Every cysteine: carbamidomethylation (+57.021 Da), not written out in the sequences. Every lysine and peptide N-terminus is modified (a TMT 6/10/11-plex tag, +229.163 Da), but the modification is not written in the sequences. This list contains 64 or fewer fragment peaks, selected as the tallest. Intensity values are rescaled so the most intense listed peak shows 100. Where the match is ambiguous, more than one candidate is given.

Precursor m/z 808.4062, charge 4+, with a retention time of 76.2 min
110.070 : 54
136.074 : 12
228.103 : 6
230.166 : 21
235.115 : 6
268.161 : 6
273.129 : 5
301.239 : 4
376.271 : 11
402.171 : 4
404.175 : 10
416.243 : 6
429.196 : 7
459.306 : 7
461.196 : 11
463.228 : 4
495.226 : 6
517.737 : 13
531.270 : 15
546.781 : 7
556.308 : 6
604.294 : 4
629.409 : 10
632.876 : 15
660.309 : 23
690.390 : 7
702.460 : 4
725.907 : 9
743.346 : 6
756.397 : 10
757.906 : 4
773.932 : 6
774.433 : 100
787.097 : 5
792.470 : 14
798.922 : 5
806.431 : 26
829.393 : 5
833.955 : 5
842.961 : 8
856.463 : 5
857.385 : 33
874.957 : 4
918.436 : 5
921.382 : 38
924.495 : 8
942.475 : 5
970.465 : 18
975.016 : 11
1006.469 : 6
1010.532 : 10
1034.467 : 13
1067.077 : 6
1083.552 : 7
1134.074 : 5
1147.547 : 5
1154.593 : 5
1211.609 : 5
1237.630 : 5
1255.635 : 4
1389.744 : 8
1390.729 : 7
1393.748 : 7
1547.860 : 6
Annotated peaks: 110.07 H immonium, 136.07 Y immonium, 230.17 whole tag, 376.27 y1, 402.17 int(TYH), 416.24 b1, 459.31 y2-CH4SO, 531.27 b2, 629.41 y4-CH4SO, 660.31 b3, 725.91 y9-CH4SO²⁺, 743.35 b4-CH4SO, 756.40 int(PADKD), 757.91 y9²⁺, 774.43 y10-CH4SO²⁺, 792.47 y5-CH4SO, 806.43 y10²⁺, 842.96 y11-CH4SO²⁺, 856.46 y5, 857.39 b5-CH4SO, 874.96 y11²⁺, 921.38 b5, 970.47 b6-CH4SO, 1006.47 a6, 1034.47 b6, 1083.55 b7-CH4SO, 1147.55 b7, 1154.59 b8-CH4SO, 1255.64 b9-CH4SO, 1547.86 y10-CH4SO
Proposed peptide: WDEM[Oxidation]NILATYHPADKDYGLM[Oxidation]K
Probability correct: 0.99
Chemical formula: C137[13C]12H227N30[15N]3O42S2
Share of listed intensity explained: 68%
Cleavages seen: 11 of 20
Source protein: Protein phosphatase inhibitor 2 (Ppp1r2, Q9DCL8)
Organism: Mus musculus
Order not shown by the fragments: M4-N5, A8-Y10, A13-D16, Y17-M20

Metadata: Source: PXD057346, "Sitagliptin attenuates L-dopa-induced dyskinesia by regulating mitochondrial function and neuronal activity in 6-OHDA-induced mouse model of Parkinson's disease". Sample: Mus musculus. The protease here was trypsin. Peptides were fragmented with HCD and the spectra were recorded on Orbitrap Exploris 240.